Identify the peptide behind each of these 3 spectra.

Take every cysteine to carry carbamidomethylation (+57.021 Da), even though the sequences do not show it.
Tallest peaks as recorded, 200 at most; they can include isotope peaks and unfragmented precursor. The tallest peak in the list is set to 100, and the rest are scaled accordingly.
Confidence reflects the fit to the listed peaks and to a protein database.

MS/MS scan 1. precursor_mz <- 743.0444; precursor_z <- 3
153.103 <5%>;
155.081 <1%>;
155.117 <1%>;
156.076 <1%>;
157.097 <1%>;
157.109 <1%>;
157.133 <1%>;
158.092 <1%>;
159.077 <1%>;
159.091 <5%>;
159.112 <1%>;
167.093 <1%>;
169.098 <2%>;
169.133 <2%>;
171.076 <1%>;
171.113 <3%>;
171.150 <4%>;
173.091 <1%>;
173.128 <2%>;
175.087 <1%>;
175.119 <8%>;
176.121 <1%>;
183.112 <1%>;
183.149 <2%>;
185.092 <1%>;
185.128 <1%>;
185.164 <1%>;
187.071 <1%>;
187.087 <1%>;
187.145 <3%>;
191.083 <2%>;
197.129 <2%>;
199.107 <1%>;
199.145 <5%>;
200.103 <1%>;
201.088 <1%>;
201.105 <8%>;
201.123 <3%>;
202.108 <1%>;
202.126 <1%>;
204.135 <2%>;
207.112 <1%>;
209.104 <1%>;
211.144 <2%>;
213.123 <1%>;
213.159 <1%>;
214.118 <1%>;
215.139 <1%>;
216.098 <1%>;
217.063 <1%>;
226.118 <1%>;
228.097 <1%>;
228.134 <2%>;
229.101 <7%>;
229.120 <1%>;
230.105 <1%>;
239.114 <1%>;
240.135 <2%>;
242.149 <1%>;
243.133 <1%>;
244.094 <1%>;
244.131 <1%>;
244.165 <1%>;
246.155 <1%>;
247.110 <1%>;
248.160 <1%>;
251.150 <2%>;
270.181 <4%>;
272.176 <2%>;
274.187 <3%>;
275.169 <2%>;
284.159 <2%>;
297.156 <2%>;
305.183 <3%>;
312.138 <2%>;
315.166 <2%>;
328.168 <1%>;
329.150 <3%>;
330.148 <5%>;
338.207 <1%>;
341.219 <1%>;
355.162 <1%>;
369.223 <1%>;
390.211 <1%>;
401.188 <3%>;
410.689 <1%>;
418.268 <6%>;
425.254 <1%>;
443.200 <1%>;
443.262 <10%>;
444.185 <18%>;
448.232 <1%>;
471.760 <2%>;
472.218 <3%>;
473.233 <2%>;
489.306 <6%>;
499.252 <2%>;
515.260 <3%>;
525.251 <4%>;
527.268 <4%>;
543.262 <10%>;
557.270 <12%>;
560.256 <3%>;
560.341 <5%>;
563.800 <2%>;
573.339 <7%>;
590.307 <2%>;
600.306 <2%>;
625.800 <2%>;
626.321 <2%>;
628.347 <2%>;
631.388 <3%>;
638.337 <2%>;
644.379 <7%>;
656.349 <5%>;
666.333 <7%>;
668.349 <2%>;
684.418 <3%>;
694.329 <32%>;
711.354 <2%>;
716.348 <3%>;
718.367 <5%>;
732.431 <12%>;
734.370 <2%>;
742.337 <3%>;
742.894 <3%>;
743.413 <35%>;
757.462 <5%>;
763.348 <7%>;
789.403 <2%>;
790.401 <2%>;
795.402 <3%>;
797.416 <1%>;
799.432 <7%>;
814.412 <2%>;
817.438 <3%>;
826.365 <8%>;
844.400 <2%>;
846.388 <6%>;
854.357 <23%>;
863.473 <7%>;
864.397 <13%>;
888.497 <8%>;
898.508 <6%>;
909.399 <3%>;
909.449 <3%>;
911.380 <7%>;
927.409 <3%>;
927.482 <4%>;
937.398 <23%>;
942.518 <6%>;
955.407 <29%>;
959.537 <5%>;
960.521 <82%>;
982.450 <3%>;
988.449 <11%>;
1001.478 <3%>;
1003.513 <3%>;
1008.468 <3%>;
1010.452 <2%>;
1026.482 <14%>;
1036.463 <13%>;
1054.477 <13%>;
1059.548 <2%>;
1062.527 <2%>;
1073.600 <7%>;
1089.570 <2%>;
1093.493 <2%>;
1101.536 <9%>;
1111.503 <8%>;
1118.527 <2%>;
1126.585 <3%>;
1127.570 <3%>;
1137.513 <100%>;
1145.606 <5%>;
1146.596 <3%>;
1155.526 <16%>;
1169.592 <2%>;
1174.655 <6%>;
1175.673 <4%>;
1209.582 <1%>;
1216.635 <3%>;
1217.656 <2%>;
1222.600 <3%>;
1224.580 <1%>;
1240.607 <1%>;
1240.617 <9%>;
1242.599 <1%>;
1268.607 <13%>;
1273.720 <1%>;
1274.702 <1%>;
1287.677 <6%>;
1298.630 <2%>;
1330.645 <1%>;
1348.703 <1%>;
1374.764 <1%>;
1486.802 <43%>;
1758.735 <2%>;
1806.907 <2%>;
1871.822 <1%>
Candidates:
* SGAYVHTSGQLPMVDGALPAAGK (fairly confident)
Bond coverage: 9 of 22; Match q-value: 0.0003
Annotated peaks: 204.135 -> y(2) | 216.098 -> b(3) | 275.169 -> y(3) | 443.262 -> y(5) | 563.800 -> y(12)++ | 716.348 -> b(7) | 763.348 -> b(15)-H2O++ | 799.432 -> y(9) | 898.508 -> y(10) | 988.449 -> b(10) | 1101.536 -> b(11) | 1126.585 -> y(12)

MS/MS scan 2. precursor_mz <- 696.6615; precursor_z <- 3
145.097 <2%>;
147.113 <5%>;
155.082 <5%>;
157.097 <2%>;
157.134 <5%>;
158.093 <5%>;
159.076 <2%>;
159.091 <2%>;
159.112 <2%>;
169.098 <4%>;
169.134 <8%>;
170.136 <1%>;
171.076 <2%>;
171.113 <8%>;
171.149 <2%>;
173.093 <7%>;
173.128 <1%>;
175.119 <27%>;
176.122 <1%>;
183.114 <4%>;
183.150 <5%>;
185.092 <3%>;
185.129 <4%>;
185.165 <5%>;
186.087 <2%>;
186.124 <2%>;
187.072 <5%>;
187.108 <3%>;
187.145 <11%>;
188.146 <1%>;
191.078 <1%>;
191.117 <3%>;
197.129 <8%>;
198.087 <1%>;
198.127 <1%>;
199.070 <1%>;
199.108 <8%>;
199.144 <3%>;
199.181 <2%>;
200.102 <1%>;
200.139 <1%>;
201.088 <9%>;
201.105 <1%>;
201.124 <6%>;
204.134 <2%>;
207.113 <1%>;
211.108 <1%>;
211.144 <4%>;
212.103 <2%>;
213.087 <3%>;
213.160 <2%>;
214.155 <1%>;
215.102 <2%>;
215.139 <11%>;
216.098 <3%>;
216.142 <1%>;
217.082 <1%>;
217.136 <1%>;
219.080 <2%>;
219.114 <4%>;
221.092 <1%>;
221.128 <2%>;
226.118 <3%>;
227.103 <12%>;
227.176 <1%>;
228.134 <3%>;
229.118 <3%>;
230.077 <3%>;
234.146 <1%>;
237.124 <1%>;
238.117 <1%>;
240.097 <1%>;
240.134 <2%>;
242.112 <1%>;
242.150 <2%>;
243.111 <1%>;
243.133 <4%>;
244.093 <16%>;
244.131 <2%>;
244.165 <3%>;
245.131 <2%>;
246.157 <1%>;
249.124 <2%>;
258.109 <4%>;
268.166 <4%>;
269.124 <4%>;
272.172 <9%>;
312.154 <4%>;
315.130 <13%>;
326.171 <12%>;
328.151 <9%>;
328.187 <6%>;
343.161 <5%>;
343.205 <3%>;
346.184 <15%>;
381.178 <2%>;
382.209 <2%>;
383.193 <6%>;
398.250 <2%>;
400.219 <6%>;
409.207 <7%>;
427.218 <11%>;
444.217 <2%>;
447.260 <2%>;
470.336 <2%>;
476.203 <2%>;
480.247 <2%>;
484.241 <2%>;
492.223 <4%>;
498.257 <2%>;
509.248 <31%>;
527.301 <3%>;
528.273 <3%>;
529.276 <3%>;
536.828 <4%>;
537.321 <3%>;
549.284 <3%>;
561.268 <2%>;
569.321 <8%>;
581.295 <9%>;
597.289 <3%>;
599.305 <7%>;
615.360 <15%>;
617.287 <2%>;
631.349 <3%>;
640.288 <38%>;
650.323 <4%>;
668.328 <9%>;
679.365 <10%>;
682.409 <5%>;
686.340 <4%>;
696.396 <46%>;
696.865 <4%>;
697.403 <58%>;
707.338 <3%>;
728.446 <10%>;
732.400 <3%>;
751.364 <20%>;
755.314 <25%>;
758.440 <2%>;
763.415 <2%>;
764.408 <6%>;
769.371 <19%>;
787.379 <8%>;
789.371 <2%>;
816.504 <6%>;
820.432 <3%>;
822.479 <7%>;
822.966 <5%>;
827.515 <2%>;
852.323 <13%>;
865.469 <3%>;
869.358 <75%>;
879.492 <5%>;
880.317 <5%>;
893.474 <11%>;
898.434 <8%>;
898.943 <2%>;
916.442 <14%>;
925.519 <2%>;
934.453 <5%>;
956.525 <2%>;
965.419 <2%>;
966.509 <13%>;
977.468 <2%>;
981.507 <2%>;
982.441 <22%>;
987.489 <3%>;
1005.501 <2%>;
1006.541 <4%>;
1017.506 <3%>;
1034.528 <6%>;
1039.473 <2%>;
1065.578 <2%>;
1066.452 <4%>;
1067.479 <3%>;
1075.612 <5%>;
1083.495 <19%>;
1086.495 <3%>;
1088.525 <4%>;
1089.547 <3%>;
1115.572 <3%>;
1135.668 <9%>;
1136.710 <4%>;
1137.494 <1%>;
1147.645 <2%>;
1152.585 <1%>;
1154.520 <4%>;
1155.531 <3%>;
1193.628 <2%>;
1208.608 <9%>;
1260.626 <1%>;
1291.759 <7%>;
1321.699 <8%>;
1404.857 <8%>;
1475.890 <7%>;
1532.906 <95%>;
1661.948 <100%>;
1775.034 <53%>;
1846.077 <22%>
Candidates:
* TPEVTASTFATLNDMYGNR (confident)
Bond coverage: 15 of 18; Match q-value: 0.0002
Annotated peaks: 158.093 -> y(1)-NH3 | 171.113 -> a(2) | 175.119 -> y(1) | 176.122 -> y(1) isotope | 199.108 -> b(2) | 326.171 -> internal PEV | 328.151 -> b(3) | 343.161 -> internal LND | 346.184 -> y(3) | 400.219 -> internal ATLN | 409.207 -> b(4)-H2O | 427.218 -> b(4) | 492.223 -> y(4)-NH3 | 498.257 -> internal PEVTA | 509.248 -> y(4) | 581.295 -> b(6)-H2O | 599.305 -> b(6) | 640.288 -> y(5) | 668.328 -> b(7)-H2O | 686.340 -> b(7) | 755.314 -> y(6) | 769.371 -> b(8)-H2O | 787.379 -> b(8) | 869.358 -> y(7) | 916.442 -> b(9)-H2O | 934.453 -> b(9) | 965.419 -> y(8)-NH3 | 982.441 -> y(8) | 987.489 -> b(10)-H2O | 1083.495 -> y(9) | 1088.525 -> b(11)-H2O | 1137.494 -> y(10)-NH3 | 1154.520 -> y(10) | 1155.531 -> y(10) isotope

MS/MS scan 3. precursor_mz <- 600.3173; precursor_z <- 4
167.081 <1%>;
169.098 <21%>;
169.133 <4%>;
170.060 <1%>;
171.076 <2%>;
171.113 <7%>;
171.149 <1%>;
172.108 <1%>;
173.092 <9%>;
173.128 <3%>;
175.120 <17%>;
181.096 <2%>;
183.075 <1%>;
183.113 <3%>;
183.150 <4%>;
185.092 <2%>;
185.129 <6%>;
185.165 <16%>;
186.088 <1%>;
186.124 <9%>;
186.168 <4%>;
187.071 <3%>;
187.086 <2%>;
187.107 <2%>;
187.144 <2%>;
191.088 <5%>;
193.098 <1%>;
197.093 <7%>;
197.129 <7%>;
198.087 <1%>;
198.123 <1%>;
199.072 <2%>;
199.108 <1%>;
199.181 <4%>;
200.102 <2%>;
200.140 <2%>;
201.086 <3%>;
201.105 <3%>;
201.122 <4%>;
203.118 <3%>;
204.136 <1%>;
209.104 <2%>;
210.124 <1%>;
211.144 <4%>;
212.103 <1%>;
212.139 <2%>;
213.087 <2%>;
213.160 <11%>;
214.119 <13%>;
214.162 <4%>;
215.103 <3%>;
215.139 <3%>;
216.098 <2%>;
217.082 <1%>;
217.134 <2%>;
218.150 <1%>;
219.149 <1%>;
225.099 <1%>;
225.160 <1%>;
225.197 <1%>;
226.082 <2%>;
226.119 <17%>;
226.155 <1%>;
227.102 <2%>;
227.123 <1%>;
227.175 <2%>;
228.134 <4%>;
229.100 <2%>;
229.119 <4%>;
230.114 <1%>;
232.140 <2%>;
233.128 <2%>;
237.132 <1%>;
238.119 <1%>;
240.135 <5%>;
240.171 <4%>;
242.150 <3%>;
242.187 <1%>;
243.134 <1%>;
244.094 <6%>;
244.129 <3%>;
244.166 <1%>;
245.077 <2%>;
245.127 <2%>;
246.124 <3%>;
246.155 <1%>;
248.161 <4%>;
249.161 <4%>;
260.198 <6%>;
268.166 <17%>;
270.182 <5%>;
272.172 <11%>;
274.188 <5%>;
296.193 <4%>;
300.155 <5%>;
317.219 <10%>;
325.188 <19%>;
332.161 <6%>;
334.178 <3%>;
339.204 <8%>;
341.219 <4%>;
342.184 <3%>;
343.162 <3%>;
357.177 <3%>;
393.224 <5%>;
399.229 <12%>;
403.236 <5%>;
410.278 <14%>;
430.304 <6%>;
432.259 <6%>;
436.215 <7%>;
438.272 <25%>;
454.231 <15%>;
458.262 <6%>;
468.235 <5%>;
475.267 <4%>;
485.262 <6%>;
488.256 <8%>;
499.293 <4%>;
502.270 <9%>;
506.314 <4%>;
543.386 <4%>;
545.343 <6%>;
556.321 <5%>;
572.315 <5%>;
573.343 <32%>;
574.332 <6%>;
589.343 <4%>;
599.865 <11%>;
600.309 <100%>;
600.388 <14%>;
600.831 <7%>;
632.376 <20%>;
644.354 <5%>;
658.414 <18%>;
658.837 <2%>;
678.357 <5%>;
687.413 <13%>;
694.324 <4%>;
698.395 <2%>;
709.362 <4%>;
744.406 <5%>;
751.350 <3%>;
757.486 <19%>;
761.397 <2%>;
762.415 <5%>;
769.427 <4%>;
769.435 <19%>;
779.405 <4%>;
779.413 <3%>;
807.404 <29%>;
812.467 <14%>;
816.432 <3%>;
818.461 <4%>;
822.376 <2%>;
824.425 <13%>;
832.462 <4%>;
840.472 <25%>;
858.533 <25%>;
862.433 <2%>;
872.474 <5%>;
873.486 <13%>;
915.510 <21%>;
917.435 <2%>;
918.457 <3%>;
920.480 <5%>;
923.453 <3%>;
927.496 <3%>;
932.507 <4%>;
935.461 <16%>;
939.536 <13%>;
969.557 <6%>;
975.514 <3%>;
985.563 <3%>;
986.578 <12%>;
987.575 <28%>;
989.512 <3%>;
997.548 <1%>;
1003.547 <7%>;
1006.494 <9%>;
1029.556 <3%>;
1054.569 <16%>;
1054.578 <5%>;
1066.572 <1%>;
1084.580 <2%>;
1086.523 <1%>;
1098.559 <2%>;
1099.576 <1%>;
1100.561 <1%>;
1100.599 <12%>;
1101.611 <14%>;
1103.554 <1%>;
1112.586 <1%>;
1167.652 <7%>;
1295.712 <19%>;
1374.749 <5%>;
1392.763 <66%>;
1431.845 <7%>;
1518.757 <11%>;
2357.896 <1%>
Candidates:
* LAAHLDGEQAPGALDVAHSLVASR (confident)
Bond coverage: 17 of 23; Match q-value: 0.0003
Annotated peaks: 175.120 -> y(1) | 185.129 -> b(2) | 226.119 -> internal APG | 227.123 -> internal APG isotope | 242.150 -> internal GAL | 245.127 -> y(2)-NH3 | 300.155 -> internal ALD | 339.204 -> internal PGAL | 357.177 -> internal GALD | 393.224 -> b(4) | 432.259 -> y(4) | 454.231 -> internal PGALD | 468.235 -> b(9)++ | 506.314 -> b(5) | 545.343 -> y(5) | 632.376 -> y(6) | 678.357 -> b(7) | 769.435 -> y(7) | 779.405 -> a(8) | 807.404 -> b(8) | 840.472 -> y(8) | 918.457 -> b(19)-H2O++ | 935.461 -> b(9) | 939.536 -> y(9) | 1006.494 -> b(10) | 1054.569 -> y(10) | 1086.523 -> b(11)-NH3 | 1098.559 -> y(22)-H2O++ | 1103.554 -> b(11) | 1112.586 -> b(23)++ | 1167.652 -> y(11) | 1295.712 -> y(13) | 1374.749 -> y(14)-H2O | 1392.763 -> y(14)

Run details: Sample: Streptomyces rimosus subsp. rimosus. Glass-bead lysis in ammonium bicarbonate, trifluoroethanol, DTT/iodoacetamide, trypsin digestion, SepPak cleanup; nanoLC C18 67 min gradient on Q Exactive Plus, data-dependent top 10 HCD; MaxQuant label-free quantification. For digestion, trypsin was used. These are deconvoluted peaks, so an ion of higher charge, the precursor included, can appear at its 1+ m/z.